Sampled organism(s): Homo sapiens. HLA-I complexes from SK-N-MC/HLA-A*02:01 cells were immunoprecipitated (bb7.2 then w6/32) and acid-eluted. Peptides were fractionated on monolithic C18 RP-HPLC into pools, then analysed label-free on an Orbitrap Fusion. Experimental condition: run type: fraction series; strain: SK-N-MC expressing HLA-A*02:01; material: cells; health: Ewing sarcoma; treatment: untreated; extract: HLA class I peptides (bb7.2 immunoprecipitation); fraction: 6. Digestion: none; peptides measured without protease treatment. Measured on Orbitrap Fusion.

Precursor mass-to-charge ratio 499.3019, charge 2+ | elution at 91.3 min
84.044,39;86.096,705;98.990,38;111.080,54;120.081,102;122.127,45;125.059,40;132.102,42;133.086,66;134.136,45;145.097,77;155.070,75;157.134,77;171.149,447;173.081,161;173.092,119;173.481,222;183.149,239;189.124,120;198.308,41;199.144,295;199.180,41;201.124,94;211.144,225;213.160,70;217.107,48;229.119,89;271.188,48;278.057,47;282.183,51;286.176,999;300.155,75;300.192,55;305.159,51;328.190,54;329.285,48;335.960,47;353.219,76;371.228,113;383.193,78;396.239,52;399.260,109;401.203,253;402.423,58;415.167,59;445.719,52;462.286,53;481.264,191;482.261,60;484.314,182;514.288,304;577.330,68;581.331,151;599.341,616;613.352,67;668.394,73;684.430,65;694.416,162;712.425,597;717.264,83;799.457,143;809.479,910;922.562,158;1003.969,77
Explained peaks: 189.124 = y2 +LG, 286.176 = y3 +P, 399.260 = y4 +I, 514.288 = y5 +D, 799.457 = y8 +TAI, 199.144 = b2 +VV, 300.192 = b3 +T, 371.228 = b4 +A, 484.314 = b5 +I, 599.341 = b6 +D, 712.425 = b7 +I, 809.479 = b8 +P, 922.562 = b9 +L, 282.183 = b3-H2O, 353.219 = b4-H2O, 581.331 = b6-H2O, 694.416 = b7-H2O, 171.149 = a2, 684.430 = a7, 145.097 = int TA-CO, 173.092 = int TA, 183.149 = int IP-CO, 201.124 = int VT, 211.144 = int IP, 229.119 = int ID, 300.155 = int AID, 401.203 = int TAID, 86.096 = immonium L/I
ID: VVTAIDIPLG [very high, 99%]
Mods: none
Explained intensity: 75%
Bond coverage: 8 of 9
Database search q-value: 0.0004
Organism: Homo sapiens
Order not fixed by the main ion series: none